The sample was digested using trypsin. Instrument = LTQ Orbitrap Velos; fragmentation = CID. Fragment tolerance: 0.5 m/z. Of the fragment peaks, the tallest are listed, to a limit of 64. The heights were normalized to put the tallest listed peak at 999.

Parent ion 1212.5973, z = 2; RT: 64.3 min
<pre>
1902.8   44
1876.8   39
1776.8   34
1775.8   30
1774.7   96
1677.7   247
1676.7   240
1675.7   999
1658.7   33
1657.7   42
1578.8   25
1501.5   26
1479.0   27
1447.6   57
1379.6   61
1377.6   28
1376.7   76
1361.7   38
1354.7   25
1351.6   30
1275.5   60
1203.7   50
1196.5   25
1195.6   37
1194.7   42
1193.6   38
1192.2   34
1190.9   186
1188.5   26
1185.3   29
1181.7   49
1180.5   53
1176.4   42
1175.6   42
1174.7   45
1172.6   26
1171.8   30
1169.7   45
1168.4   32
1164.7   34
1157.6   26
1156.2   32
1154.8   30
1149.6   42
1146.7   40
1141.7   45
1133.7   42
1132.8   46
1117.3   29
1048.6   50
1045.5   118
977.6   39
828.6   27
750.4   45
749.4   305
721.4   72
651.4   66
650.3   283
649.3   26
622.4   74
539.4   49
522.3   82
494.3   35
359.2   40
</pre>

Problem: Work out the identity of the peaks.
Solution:
y9+: 1045.5
y11+: 1275.5
y12+: 1376.7
y13+: 1447.6
y14+: 1578.8
y15+: 1675.7
y16+: 1774.7
y17+: 1902.8
b1+: 359.2
b2+: 522.3
b3+: 650.3
b4+: 749.4
b7+: 1048.6
b8+: 1149.6
b10+: 1379.6
b14+: 1876.8
y15-H2O+: 1657.7
b10-H2O+: 1361.7
a2+: 494.3
a3+: 622.4
a4+: 721.4
p-H2O++: 1203.7
b3+ 13C: 651.4
b4+ 13C: 750.4
y12+ 13C: 1377.6
y15+ 13C: 1676.7
y16+ 13C: 1775.8

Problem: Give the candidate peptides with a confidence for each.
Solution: (+229.16)-EYQVPMATTEGC(+125.05)LVASTNR
Certainty: near certain